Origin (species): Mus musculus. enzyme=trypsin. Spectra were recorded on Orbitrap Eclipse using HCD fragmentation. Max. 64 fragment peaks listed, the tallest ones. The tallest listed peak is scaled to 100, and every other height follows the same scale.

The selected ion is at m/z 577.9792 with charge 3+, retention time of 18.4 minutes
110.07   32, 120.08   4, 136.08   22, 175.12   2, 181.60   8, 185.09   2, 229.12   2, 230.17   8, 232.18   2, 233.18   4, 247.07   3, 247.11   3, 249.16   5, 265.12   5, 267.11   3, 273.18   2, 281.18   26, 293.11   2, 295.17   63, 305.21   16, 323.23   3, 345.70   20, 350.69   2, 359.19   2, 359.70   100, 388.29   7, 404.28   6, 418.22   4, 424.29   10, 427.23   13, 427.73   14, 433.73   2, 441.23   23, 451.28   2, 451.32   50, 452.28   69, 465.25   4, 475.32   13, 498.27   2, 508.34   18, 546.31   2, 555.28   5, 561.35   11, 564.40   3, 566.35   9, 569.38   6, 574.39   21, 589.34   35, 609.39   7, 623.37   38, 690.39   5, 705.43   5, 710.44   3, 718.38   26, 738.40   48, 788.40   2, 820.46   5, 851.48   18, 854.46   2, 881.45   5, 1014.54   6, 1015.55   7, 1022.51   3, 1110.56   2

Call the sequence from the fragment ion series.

Precursor (3+) at m/z 577.9792: neutral mass 1730.916 Da.

y series read C-terminus first; origin at water plus a proton (19.018):
y1 451.32: +432.30 = K(+304.21)
y2 566.35: +115.03 = D
y3 623.37: +57.02 = G
y4 738.40: +115.03 = D
y5 851.48: +113.08 = L/I
y6 1014.54: +163.06 = Y
The last y ion falls 717.38 short of MH+, which corresponds to a gap of unknown composition

b series, read from the N-terminus, starting from a proton (1.007):
b1 452.28: +451.27 = F with the terminal +304.21
b2 589.34: +137.06 = H
b3 718.38: +129.04 = E
b4 881.45: +163.07 = Y

The sequence assigned to this spectrum is [TMTpro]-FHEYLDGDK[TMTpro], and its computed mass is 1730.912 Da. The ladders do not distinguish L from I.

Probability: 99%
Ion assignments:
451.32	y1+
566.35	y2+
623.37	y3+
738.40	y4+
851.48	y5+
1014.54	y6+
452.28	b1+
589.34	b2+
295.17	b2++
718.38	b3+
359.70	b3++
881.45	b4+
441.23	b4++
555.28	b6++
350.69	b3-H2O++
424.29	a1+
561.35	a2+
690.39	a3+
229.12	int. LD
265.12	int. EY-CO
267.11	int. HE
293.11	int. EY
110.07	immonium H
120.08	immonium F
136.08	immonium Y
305.21	whole tag
1015.55	y6+ M+1